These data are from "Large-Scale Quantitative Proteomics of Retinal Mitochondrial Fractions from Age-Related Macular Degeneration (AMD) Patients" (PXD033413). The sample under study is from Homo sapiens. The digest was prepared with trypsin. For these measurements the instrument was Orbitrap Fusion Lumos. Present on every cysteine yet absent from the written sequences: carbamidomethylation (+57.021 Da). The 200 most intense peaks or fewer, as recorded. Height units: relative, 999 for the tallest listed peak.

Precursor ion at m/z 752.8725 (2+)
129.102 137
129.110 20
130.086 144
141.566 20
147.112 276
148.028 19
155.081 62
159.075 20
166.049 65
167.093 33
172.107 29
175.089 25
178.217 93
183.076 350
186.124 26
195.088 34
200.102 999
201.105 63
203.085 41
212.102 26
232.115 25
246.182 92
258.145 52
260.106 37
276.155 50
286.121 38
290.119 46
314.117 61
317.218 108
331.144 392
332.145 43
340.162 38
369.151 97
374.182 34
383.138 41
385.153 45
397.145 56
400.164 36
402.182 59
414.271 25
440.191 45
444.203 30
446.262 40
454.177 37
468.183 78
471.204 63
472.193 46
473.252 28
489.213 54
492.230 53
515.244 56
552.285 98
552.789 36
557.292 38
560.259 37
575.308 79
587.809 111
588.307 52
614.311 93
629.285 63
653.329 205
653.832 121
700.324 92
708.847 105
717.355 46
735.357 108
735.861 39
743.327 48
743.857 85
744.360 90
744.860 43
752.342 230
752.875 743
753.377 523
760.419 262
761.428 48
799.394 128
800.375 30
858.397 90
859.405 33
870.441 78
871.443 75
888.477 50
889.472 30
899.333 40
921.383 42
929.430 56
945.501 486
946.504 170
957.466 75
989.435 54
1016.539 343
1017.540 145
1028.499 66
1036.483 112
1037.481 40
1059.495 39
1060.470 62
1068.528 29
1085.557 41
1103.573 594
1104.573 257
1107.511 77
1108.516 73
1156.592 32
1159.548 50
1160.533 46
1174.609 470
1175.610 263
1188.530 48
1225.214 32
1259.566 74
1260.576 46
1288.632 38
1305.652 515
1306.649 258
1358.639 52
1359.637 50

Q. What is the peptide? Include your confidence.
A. AQMASAGQGKEEAVK, 0.99

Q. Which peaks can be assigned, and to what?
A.
- 129.102: y1-H2O
- 130.086: y1-NH3
- 147.112: y1
- 159.075: internal AS
- 172.107: a2
- 175.089: internal MA-CO
- 183.076: b2-NH3
- 186.124: internal GK
- 200.102: b2
- 201.105: b2+i
- 203.085: internal MA
- 246.182: y2
- 258.145: internal KE
- 260.106: internal QM
- 290.119: internal MAS
- 314.117: b3-NH3
- 317.218: y3
- 331.144: b3
- 332.145: b3+i
- 385.153: b4-NH3
- 402.182: b4
- 446.262: y4
- 471.204: b5-H2O
- 472.193: b5-NH3
- 473.252: y9^2
- 489.213: b5
- 552.285: y11^2
- 552.789: y11^2+i
- 557.292: y5-H2O
- 560.259: b6
- 575.308: y5
- 587.809: y12^2
- 588.307: y12^2+i
- 653.329: y13^2
- 653.832: y13^2+i
- 708.847: y14-NH3^2
- 717.355: y14^2
- 744.360: prec-NH3^2
- 744.860: prec-NH3^2+i
- 752.875: prec^2
- 753.377: prec^2+i
- 760.419: y7
- 761.428: y7+i
- 888.477: y8
- 945.501: y9
- 946.504: y9+i
- 1016.539: y10
- 1017.540: y10+i
- 1059.495: b11
- 1085.557: y11-H2O
- 1103.573: y11
- 1104.573: y11+i
- 1156.592: y12-H2O
- 1160.533: a12
- 1174.609: y12
- 1175.610: y12+i
- 1188.530: b12
- 1259.566: b13
- 1260.576: b13+i
- 1288.632: y13-NH3
- 1305.652: y13
- 1306.649: y13+i
- 1358.639: b14
- 1359.637: b14+i

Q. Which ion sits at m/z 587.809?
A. For m/z 587.809, the assignment is y12^2: the last 12 residues (ASAGQGKEEAVK), charge 2+.

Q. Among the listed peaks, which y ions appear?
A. y1, y2, y3, y4, y5, y7, y8, y9, y10, y11, y12, y13 and y14.